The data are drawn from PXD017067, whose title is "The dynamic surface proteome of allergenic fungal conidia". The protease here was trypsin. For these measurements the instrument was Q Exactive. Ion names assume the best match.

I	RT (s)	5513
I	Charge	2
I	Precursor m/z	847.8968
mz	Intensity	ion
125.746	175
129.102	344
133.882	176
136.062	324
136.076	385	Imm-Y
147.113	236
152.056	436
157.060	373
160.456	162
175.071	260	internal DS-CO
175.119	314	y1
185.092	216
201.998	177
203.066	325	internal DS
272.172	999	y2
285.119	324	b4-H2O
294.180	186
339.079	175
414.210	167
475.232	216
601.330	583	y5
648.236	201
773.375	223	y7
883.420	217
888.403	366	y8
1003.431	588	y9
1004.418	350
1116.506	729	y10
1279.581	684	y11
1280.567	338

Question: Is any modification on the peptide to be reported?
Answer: No, there is none to report.

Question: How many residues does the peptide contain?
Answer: 16 residues.

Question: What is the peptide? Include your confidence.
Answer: ASGSLYLDDGDSIEPR (very high, 99%)